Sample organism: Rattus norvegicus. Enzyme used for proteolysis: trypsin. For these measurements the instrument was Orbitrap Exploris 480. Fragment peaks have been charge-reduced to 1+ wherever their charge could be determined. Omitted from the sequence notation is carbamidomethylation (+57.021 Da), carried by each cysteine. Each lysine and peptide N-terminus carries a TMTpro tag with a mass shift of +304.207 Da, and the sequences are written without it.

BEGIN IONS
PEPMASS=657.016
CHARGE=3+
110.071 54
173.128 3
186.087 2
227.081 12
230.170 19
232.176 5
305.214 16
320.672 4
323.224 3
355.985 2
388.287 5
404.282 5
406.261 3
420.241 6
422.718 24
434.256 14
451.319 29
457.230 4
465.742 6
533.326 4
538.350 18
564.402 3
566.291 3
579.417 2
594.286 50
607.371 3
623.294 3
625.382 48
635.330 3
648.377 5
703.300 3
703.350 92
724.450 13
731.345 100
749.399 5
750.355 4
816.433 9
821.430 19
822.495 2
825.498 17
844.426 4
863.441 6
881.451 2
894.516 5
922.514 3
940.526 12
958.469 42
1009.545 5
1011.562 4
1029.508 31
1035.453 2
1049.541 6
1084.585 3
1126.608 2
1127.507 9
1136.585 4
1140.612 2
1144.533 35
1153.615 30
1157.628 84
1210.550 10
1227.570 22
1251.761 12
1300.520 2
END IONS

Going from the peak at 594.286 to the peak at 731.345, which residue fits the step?
Between the peaks lies a gap of 137.059, matching histidine (H), for which the residue mass is 137.059.

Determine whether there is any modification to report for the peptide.
No, none.

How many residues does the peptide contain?
12 residues.

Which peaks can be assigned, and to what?
- immonium H, 110.071
- int NA, 186.087
- whole tag, 305.214
- a1, 406.261
- b4^2, 422.718
- b1, 434.256
- y1, 451.319
- y2, 538.350
- a2, 566.291
- b2, 594.286
- y3-H2O, 607.371
- b8^2, 623.294
- y3, 625.382
- a3, 703.350
- y4, 724.450
- b3, 731.345
- a4, 816.433
- y5, 825.498
- b4, 844.426
- y6-H2O, 922.514
- y6, 940.526
- b5, 958.469
- y7, 1011.562
- b6, 1029.508
- b7-NH3, 1127.507
- b7, 1144.533
- b8-H2O, 1227.570

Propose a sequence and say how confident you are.
ECHLNADTVSSK
ID confidence: 0.99

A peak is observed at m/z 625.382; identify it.
m/z 625.382 corresponds to y3, i.e. the last 3 residues (SSK), charge 1+.

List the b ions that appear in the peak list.
b1, b2, b3, b4, b5, b6, b7 and b8.